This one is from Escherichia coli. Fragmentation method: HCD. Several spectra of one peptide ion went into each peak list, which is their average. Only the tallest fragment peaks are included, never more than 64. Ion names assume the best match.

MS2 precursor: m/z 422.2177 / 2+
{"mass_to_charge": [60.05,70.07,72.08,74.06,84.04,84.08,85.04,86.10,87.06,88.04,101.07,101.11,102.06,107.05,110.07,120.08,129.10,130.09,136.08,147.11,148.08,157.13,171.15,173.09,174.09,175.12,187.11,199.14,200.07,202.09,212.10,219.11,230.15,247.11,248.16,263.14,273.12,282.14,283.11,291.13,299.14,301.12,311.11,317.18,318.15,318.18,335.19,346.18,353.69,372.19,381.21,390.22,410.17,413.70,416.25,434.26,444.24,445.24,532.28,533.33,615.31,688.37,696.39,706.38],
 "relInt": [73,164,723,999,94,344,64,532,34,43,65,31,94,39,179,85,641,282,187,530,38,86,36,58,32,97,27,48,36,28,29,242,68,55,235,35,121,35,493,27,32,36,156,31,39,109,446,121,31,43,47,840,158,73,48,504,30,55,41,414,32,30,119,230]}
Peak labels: y1 +K at 147.11 | y2 +T at 248.16 | y3 +S at 335.19 | y4 +V at 434.26 | y5 +V at 533.33 | y6 +Y at 696.39 | b2 +M[Oxidation]Y at 311.11 | b3 +V at 410.17 | y1-H2O at 129.10 | y1-NH3 at 130.09 | y2-H2O at 230.15 | y3-H2O at 317.18 | y4-H2O at 416.25 | b2-CH4SO at 247.11 | b3-CH4SO at 346.18 | b4-CH4SO at 445.24 | b5-CH4SO at 532.28 | a2 at 283.11 | precursor-CH4SO++ at 390.22 | precursor-NH3++ at 413.70 | VV-CO internal at 171.15 | VS internal at 187.11 | VV internal at 199.14 | YV internal at 263.14 | imm S at 60.05 | imm V at 72.08 | imm T at 74.06 | imm K-NH3 at 84.08 | imm K at 101.11 | imm Y at 136.08
Candidates:
* M[Oxidation]YVVSTK (confidence 99%)
Modifications: oxidation on M1
Share of listed intensity explained: 73%
Bond coverage: 6 of 6
Protein: D-tagatose-1,6-bisphosphate aldolase subunit GatY (gatY, P0C8J6)
Residues: 1-7
Organism: Escherichia coli